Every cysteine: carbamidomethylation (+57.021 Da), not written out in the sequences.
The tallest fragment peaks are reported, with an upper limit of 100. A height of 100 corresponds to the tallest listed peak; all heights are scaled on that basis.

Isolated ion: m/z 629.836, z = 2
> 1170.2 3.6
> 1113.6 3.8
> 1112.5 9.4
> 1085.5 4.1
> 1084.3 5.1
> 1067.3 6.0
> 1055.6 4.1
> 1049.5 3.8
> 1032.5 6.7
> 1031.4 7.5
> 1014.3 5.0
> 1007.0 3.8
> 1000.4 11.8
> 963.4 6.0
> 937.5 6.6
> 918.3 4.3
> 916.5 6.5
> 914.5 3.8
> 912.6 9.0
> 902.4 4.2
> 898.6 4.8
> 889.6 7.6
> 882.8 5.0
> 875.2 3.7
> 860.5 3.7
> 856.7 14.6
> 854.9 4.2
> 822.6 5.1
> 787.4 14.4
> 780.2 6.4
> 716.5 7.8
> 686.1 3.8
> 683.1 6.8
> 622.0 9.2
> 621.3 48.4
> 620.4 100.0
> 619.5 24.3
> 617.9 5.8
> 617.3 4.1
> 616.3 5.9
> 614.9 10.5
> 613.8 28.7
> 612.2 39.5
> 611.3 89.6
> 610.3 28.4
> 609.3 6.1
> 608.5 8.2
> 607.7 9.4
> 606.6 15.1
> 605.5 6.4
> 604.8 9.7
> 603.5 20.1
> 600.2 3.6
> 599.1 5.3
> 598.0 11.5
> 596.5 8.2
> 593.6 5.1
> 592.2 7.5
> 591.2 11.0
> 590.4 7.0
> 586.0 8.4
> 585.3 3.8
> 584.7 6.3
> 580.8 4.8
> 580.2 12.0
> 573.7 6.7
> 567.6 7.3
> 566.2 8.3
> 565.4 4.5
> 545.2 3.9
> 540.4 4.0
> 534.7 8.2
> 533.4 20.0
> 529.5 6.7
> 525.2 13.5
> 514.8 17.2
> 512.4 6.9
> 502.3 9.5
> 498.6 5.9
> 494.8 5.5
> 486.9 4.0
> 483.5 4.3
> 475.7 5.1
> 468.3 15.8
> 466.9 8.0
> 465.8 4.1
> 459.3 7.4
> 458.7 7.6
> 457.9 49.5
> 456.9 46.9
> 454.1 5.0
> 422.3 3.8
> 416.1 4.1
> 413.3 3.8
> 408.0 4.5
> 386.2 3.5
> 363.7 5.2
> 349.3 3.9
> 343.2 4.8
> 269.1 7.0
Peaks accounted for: 620.4 (prec-H2O++); 603.5 (y6+); 856.7 (b8+); 787.4 (y8+); 525.2 (b5-H2O+); 1112.5 (b11+); 566.2 (y11++); 716.5 (y7+); 916.5 (y9+); 898.6 (y9-H2O+); 343.2 (b3+); 585.3 (y6-H2O+); 386.2 (y4-NH3+)
What it could be:
#1 KVDEALAEQGAK | very high, 99%
Mods: none | Theoretical neutral mass: 1257.6565 Da | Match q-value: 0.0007 | Order taken from the database: V2-D3, A7-E8, Q9-A11

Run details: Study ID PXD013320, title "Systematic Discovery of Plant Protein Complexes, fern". Origin (species): Ceratopteris richardii. Frozen fronds powdered, extracted in Tris/NaCl/NP40 buffer, fractionated by SEC (BioSep SEC-s4000), SP3 bead digestion with trypsin, C18 desalting, Orbitrap Fusion data-dependent CID, 75 min gradient. Cleavage enzyme: trypsin. Note that the instrument was Orbitrap Fusion. Expect fragment mass errors of up to 0.5 m/z.